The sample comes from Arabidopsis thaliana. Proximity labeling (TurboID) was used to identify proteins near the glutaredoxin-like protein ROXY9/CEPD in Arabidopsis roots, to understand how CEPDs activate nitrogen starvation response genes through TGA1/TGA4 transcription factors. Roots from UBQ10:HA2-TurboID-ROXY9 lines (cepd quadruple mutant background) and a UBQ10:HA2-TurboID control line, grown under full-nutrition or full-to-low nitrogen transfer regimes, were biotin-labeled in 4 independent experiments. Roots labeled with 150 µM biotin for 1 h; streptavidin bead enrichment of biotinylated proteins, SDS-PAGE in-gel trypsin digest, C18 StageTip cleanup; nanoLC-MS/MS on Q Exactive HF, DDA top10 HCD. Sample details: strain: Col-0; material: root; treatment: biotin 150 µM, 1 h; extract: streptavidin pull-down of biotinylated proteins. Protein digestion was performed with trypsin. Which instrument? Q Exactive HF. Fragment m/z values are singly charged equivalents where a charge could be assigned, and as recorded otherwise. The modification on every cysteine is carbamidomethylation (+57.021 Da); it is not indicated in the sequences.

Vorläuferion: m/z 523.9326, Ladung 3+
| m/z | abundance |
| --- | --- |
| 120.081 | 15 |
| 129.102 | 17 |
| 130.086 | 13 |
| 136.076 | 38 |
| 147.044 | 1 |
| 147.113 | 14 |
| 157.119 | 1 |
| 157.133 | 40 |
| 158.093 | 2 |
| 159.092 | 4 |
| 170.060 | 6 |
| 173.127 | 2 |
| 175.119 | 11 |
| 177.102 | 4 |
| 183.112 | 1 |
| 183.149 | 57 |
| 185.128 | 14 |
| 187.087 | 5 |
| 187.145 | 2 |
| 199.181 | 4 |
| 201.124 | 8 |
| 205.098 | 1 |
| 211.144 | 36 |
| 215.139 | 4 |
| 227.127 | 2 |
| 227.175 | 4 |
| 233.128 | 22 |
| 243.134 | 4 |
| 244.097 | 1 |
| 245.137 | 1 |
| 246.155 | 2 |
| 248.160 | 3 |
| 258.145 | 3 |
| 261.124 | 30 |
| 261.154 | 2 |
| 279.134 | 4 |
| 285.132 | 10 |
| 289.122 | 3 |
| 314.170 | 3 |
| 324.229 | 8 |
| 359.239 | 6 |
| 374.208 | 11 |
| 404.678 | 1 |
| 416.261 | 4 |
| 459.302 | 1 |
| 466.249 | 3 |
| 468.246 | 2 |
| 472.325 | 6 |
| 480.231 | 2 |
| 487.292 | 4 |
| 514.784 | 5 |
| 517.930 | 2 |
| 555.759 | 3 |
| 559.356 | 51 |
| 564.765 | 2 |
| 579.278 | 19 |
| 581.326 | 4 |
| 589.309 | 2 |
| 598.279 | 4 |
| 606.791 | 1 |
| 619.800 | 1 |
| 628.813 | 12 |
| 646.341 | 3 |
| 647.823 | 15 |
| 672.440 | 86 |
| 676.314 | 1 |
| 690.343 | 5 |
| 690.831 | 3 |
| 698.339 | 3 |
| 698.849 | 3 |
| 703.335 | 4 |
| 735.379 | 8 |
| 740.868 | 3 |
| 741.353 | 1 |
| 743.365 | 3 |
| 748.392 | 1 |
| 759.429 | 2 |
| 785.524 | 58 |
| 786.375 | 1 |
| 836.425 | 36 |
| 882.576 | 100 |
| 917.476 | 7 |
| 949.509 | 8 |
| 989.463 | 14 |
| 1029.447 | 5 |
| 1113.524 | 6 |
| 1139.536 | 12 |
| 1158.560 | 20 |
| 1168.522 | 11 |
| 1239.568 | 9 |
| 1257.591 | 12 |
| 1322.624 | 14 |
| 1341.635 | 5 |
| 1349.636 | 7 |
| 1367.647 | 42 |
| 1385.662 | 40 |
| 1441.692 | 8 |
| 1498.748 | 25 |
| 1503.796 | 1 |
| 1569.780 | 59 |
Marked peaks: precursor at 1569.780 | y12-H2O at 1367.647 | a2 at 157.133 | y12 at 1385.662 | Y immonium at 136.076 | y13 at 1498.748 | y10^2 at 579.278 | y1-H2O at 129.102 | b2 at 185.128 | b9 at 989.463 | y1 at 147.113 | b12 at 1322.624 | y1-NH3 at 130.086 | y10-H2O at 1139.536 | y11^2 at 628.813 | y5 at 581.326 | y2 at 248.160 | b3 at 314.170 | y13-H2O^2 at 740.868 | y4 at 468.246 | precursor-H2O^3 at 517.930
Best match: ALEVPLVNDLGYTK + a calcium ion in place of two protons (+37.947 Da) (site open)
ID confidence: 90%